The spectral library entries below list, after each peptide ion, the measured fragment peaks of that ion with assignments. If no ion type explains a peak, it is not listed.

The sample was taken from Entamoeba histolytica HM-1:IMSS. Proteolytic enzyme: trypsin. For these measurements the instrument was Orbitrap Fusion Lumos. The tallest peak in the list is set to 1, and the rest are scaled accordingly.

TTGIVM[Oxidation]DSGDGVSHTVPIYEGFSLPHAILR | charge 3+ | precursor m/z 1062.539
-----
242.114/0.43 "b3-H2O"
260.124/0.29 "b3"
270.181/0.05 "GIV internal"
272.160/0.05 "TGI internal"
288.203/0.09 "y2"
345.213/0.40 "a4"
353.722/0.11 "y6^2"
355.198/0.06 "b4-H2O"
362.138/0.04 "VM[Oxidation]D internal"
373.208/0.26 "b4"
401.288/0.05 "y3"
444.282/0.05 "a5"
454.267/0.07 "b5-H2O"
472.277/0.09 "b5"
472.325/0.07 "y4"
503.250/0.06 "PIYE internal"
609.383/0.04 "y5"
701.879/0.06 "y12^2"
706.435/0.66 "y6"
728.821/0.05 "b15-H2O^2"
806.946/0.16 "y14^2"
819.520/0.12 "y7"
906.552/0.25 "y8"
1053.622/0.12 "y9"
1097.094/0.08 "y20^2"
1110.641/0.35 "y10"
1226.637/0.09 "y23^2"
1239.687/0.22 "y11"
1284.148/0.08 "y24^2"
1284.649/0.18 "y24^2+i"
1375.198/0.09 "y26-CH4SO^2"
1398.695/0.05 "y26-NH3^2"
1402.748/0.26 "y12"
1407.199/0.10 "y26^2"
1407.699/0.20 "y26^2+i"
1474.647/0.04 "b15"
1515.832/0.04 "y13"
1516.822/0.05 "y13+i"
1555.698/0.05 "b16-H2O"
1573.717/0.09 "b16"
1574.717/0.11 "b16+i"
1595.863/0.04 "y14-NH3"
1612.884/1.00 "y14"
1711.953/0.09 "y15"
1712.954/0.10 "y15+i"
1812.996/0.08 "y16"
-----
P(correct): 0.99

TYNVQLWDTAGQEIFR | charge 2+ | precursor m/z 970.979
-----
159.091/0.04 "Imm-W"
175.119/0.12 "y1"
186.124/0.19 "NV-CO internal"
214.119/0.12 "NV internal"
214.155/0.03 "QL-CO internal"
228.134/0.07 "VQ internal"
237.123/0.34 "a2"
242.150/0.05 "QL internal"
265.118/0.29 "b2"
278.113/0.08 "YN internal"
322.187/0.09 "y2"
342.177/0.11 "NVQ internal"
351.166/0.04 "a3"
361.150/0.03 "b3-H2O"
377.182/0.04 "YNV internal"
379.161/0.41 "b3"
435.272/0.08 "y3"
450.235/0.10 "a4"
455.262/0.03 "NVQL internal"
460.219/0.04 "b4-H2O"
478.230/0.18 "b4"
564.313/0.06 "y4"
588.278/0.04 "b5-H2O"
589.262/0.07 "b5-NH3"
606.288/0.05 "b5"
692.371/0.04 "y5"
701.363/0.05 "b6-H2O"
702.347/0.08 "b6-NH3"
719.371/0.06 "b6"
749.393/0.25 "y6"
820.431/0.17 "y7"
888.424/0.02 "b7-NH3"
921.478/0.40 "y8"
1018.495/0.03 "y9-H2O"
1019.485/0.03 "y9-NH3"
1036.505/0.54 "y9"
1204.581/0.04 "y10-H2O"
1205.566/0.05 "y10-NH3"
1222.585/1.00 "y10"
1317.657/0.03 "y11-H2O"
1335.669/0.63 "y11"
1445.717/0.09 "y12-H2O"
1446.704/0.20 "y12-NH3"
1463.727/0.46 "y12"
1562.796/0.14 "y13"
1676.842/0.07 "y14"
-----
P(correct): 0.99

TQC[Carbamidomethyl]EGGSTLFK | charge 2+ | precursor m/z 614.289
-----
129.102/0.30 "y1-H2O"
130.086/0.16 "y1-NH3"
133.043/0.17 "Imm-C(cam)"
147.113/0.32 "y1"
202.119/0.08 "a2"
212.103/0.14 "b2-H2O"
213.087/0.07 "b2-NH3"
215.139/0.08 "TL internal"
230.114/0.79 "b2"
262.086/0.04 "C[Carbamidomethyl]E-CO internal"
272.070/0.09 "C[Carbamidomethyl]E-H2O internal"
290.081/0.06 "C[Carbamidomethyl]E internal"
294.181/0.29 "y2"
347.103/0.05 "C[Carbamidomethyl]EG internal"
390.146/0.10 "b3"
407.266/0.13 "y3"
508.316/0.08 "y4"
554.758/0.11 "y10-H2O^2"
595.347/0.05 "y5"
652.366/0.10 "y6"
709.387/0.57 "y7"
820.417/0.10 "y8-H2O"
838.430/0.38 "y8"
980.451/0.08 "y9-H2O"
981.439/0.08 "y9-NH3"
998.460/1.00 "y9"
1109.492/0.13 "y10-NH3"
-----
P(correct): 0.99

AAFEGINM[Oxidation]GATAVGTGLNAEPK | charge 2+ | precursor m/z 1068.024
-----
219.113/0.05 "AF internal"
226.155/0.11 "y2-H2O"
244.165/0.76 "y2"
262.086/0.10 "NM[Oxidation] internal"
277.118/0.17 "FE internal"
285.156/0.05 "GIN internal"
290.150/0.17 "b3"
319.107/0.05 "NM[Oxidation]G internal"
334.140/0.27 "FEG internal"
348.155/0.05 "AFE internal"
355.197/0.18 "y3-H2O"
373.208/0.06 "y3"
390.144/0.07 "NM[Oxidation]GA internal"
405.177/0.07 "AFEG internal"
419.193/0.07 "b4"
432.191/0.05 "GINM[Oxidation] internal"
444.246/0.10 "y4"
448.219/0.09 "a5"
458.203/0.05 "b5-H2O"
476.214/0.27 "b5"
558.287/0.22 "y5"
561.305/0.17 "a6"
589.297/0.10 "b6"
671.371/0.07 "y6"
686.317/0.05 "b7-NH3"
703.343/0.05 "b7"
728.393/0.27 "y7"
786.373/0.05 "b8-CH4SO"
829.440/0.13 "y8"
850.368/0.08 "b8"
868.451/0.05 "y9-H2O"
869.441/0.06 "y9-NH3"
886.461/1.00 "y9"
914.451/0.06 "y19-H2O^2"
985.530/0.46 "y10"
1056.567/0.38 "y11"
1157.615/0.53 "y12"
1228.652/0.16 "y13"
1267.669/0.05 "y14-H2O"
1285.675/0.58 "y14"
1368.710/0.14 "y15-CH4SO"
1432.711/0.16 "y15"
1482.753/0.27 "y16-CH4SO"
1529.729/0.06 "y16-NH3"
1546.751/0.37 "y16"
1652.861/0.06 "y18-CH4SO"
1716.858/0.08 "y18"
-----
P(correct): 0.99

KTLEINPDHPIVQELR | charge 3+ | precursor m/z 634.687
-----
175.119/0.15 "y1"
183.149/0.15 "PI-CO internal"
187.144/0.16 "TL-CO internal"
197.129/0.07 "TL-H2O internal"
200.140/0.04 "IN-CO internal"
211.144/0.08 "PI internal"
213.087/0.04 "PD internal"
213.124/0.04 "b2-NH3"
215.139/0.19 "TL internal"
228.134/0.04 "IN internal"
230.150/0.07 "b2"
243.134/0.11 "LE internal"
288.203/0.23 "y2"
344.181/0.11 "TLE internal"
350.146/0.07 "PDH internal"
357.177/0.04 "EIN internal"
427.759/0.19 "y7^2"
472.277/0.04 "b4"
487.283/0.07 "y8-H2O^2"
496.288/0.14 "y8^2"
524.775/0.06 "b9^2"
545.305/0.11 "y4"
585.360/0.06 "b5"
593.321/0.07 "y10-H2O^2"
602.327/0.20 "y10^2"
628.684/0.05 "precursor-H2O^3"
644.372/0.31 "y5"
650.838/0.07 "y11-NH3^2"
659.349/0.15 "y11^2"
682.381/0.05 "b6-NH3"
699.406/0.07 "b6"
715.892/0.09 "y12^2"
757.455/0.14 "y6"
771.409/0.05 "y13-H2O^2"
771.908/0.07 "y13-H2O^2+i"
780.412/0.08 "y13^2"
780.913/0.09 "y13^2+i"
836.954/0.16 "y14^2"
837.457/0.19 "y14^2+i"
854.509/1.00 "y7"
878.474/0.04 "y15-H2O^2"
887.477/0.13 "y15^2"
887.978/0.16 "y15^2+i"
911.483/0.21 "b8"
991.569/0.19 "y8"
1020.548/0.04 "a9"
1030.530/0.04 "b9-H2O"
1048.544/0.12 "b9"
1106.596/0.05 "y9"
1203.647/0.26 "y10"
1317.692/0.07 "y11"
-----
P(correct): 0.99